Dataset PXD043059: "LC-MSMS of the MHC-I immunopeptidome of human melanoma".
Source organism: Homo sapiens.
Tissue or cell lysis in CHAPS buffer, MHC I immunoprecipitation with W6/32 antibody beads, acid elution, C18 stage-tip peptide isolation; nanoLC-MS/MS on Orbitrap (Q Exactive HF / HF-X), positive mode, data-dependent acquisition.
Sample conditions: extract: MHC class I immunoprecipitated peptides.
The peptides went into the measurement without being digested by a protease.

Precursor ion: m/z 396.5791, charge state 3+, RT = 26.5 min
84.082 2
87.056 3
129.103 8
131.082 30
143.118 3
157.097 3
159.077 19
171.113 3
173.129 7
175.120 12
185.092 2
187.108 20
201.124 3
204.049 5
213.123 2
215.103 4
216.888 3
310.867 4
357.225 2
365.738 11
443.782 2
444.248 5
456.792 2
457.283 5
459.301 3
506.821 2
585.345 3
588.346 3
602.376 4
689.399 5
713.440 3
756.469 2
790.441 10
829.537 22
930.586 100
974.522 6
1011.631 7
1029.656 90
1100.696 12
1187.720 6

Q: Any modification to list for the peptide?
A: No reportable modification.

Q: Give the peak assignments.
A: {"84.082": "immonium K-NH3", "131.082": "a2", "143.118": "int(AV-CO)", "159.077": "b2", "171.113": "int(AV)", "173.129": "int(VT-CO)", "175.120": "y1", "201.124": "int(VT)", "310.867": "y8³⁺", "357.225": "y6-NH3²⁺", "365.738": "y6²⁺", "456.792": "y8-H2O²⁺", "457.283": "y8-NH3²⁺", "506.821": "y9-NH3²⁺", "585.345": "y5-NH3", "602.376": "y5", "713.440": "y6-NH3", "829.537": "y7", "930.586": "y8", "1029.656": "y9", "1100.696": "y10", "1187.720": "parent"}

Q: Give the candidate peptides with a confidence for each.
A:
#1 SAVTVKSAIRR | near certain